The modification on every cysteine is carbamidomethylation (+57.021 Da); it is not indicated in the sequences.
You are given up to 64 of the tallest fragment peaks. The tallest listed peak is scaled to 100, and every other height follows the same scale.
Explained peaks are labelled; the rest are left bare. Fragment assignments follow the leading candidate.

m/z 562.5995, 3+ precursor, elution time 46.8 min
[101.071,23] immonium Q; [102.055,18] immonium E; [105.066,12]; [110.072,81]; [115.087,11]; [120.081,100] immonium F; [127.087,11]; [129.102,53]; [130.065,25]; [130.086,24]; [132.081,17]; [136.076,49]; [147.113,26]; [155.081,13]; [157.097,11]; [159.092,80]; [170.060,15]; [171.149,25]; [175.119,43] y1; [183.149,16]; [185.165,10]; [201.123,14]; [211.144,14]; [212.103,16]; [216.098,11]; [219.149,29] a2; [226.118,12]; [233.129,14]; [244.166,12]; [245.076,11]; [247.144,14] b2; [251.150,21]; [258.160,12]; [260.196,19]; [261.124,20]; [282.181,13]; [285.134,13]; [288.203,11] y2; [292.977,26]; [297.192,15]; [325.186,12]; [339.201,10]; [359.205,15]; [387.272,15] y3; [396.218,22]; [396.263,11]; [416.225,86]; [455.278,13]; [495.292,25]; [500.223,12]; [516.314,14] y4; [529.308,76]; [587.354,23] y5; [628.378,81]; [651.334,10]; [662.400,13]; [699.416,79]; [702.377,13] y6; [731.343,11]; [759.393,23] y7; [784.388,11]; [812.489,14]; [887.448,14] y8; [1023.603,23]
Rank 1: VFEEFM[Oxidation]QGDAEVLR
Certainty: very high, 99%
Modifications: oxidation on M6
Molecular formula: C74H112N18O25S
Calculated monoisotopic mass: 1684.7767 Da
Intensity explained: 21%
Cleavages seen: 9 of 13
Protein: Inositol-trisphosphate 3-kinase A (Itpka, Q8R071)
Protein positions: 356-369
Residues whose order the peaks leave open: V1-F2, E3-M6

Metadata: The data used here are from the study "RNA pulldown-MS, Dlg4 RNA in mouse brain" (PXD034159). The sample was prepared from Mus musculus. Sample details: material: brain lysate; extract: RNA pulldown eluate (biotin elution). The digestion used trypsin. Source instrument: Q Exactive HF.